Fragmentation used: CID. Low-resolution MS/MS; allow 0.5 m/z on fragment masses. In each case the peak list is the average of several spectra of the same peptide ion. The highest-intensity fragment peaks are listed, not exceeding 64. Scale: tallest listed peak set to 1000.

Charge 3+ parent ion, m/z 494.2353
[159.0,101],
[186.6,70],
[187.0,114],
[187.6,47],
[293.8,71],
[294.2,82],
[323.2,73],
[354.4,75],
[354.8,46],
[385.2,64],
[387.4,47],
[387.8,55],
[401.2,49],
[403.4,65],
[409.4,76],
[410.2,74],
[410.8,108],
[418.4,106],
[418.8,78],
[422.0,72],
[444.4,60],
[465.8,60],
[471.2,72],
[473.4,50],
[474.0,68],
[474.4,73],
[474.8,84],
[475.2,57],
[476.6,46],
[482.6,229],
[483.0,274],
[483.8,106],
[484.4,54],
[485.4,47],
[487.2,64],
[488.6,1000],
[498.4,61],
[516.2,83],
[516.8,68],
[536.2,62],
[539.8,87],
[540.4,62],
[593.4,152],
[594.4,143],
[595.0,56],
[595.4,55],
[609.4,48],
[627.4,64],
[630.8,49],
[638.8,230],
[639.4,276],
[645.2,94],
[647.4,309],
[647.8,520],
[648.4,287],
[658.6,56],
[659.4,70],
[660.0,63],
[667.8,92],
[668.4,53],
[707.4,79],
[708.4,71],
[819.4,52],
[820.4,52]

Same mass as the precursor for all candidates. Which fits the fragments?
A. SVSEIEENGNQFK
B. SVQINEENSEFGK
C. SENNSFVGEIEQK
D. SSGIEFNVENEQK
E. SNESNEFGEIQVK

Option A, SVSEIEENGNQFK. The counts of b and y ions that match are 14 for A, 2 for B, 3 for C, 2 for D and 6 for E.

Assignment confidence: 0.99
Ions assigned: 159.0 a2; 187.0 b2; 294.2 y2; 385.2 b4-H2O; 418.8 y7++; 483.0 y8++; 488.6 precursor-H2O+++; 516.2 b5; 536.2 y4; 539.8 y9++; 593.4 y5; 638.8 y11-H2O++; 645.2 b6; 647.8 y11++; 667.8 b12++; 707.4 y6